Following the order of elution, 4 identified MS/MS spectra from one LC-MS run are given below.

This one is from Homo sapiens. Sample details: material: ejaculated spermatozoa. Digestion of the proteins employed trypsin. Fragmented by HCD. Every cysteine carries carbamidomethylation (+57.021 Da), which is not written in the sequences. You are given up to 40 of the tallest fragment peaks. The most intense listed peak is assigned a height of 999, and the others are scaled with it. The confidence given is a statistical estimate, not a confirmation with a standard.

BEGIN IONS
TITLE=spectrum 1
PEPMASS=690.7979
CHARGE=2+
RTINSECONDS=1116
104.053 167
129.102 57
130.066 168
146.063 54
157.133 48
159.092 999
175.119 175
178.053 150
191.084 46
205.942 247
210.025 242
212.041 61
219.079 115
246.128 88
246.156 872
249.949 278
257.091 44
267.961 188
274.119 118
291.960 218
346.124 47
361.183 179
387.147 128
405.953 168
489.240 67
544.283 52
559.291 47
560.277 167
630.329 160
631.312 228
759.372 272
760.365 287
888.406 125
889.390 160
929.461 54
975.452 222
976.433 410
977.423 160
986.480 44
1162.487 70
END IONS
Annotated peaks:
y1 +R	175.12
y2 +A	246.16
y3 +N(deam)	361.18
y4 +Q	489.24
y5 +A	560.28
y6 +A	631.31
y7 +E	760.37
y8 +E	889.39
y9 +S	976.43
b2 +MS	219.08
b3-H2O	387.15
a2	191.08
internal SW	274.12
internal SEE	346.12
M immonium	104.05
W immonium	159.09
Potential peptides:
- MSWSEEAAQN(deam)AR - 0.99
Modified residues: deamidation on N10 | Calculated mass: 1379.5776 Da | Cleavages seen: 10 of 11

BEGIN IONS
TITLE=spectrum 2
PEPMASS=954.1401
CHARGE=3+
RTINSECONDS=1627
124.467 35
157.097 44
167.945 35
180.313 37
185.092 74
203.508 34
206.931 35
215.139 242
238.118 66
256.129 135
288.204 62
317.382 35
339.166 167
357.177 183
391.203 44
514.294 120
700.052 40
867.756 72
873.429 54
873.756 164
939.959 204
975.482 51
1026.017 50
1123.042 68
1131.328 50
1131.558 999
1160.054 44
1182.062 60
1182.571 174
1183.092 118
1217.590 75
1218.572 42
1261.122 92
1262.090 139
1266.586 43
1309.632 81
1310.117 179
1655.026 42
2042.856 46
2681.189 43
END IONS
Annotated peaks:
y2 +IR	288.20
y4 +PE	514.29
y17++	939.96
y18++ +A	975.48
y19++ +T	1026.02
y21++ +PN	1131.56
y22++ +T	1182.06
y23++ +A	1217.59
y24++ +S	1261.12
y25++ +P	1309.63
y25+++	873.43
y21-NH3++	1123.04
a2	215.14
internal PS-CO	157.10
internal PS	185.09
internal PSA-H2O	238.12
internal PSA	256.13
internal PSAT	357.18
Potential peptides:
- ELPSATPNTAGSSSTRFIANSQEPEIR - 0.90
Modified residues: none | Calculated mass: 2859.3999 Da | Cleavages seen: 10 of 26

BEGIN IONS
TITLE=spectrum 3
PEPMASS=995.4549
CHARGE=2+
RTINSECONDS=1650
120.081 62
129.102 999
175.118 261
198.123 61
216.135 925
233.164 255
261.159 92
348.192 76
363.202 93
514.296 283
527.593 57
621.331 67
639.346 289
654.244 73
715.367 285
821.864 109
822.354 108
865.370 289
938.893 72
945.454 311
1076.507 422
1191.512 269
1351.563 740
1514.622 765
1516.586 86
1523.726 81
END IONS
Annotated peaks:
y1 +R	175.12
y4 +PLE	514.30
y6 +SN	715.37
y8 +TE	945.45
y9 +M	1076.51
y10 +D	1191.51
y11 +C	1351.56
y12 +Y	1514.62
y13++ +K	821.86
y14++ +S	865.37
b2 +IF	261.16
b3 +S	348.19
b5 +KY	639.35
b5-H2O	621.33
a2	233.16
internal SK-H2O	198.12
internal SK	216.14
internal FSK	363.20
F immonium	120.08
Potential peptides:
- IFSKYCDMTESNPLER - 0.99
Modified residues: only the fixed ones | Calculated mass: 1988.8972 Da | Cleavages seen: 10 of 15

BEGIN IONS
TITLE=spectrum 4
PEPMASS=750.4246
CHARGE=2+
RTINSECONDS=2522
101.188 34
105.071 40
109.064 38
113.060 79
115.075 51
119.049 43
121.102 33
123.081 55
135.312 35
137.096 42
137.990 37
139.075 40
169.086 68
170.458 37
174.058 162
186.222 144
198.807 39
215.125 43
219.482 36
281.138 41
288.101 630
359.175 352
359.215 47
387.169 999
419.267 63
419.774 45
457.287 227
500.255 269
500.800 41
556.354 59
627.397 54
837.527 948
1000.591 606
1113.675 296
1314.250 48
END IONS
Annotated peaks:
y4	457.29
y5 +V	556.35
y6 +A	627.40
y8 +PL	837.53
y8++	419.27
y9 +Y	1000.59
y9++	500.80
y10 +I	1113.68
b1 +(ac)-M	174.06
b2 +N	288.10
b3 +V	387.17
b4 +I	500.26
a3	359.18
Potential peptides:
- (ac)-MNVIYPLAVPKGR - 0.99
Modified residues: acetylation on the N-terminus | Calculated mass: 1498.8330 Da | Cleavages seen: 8 of 12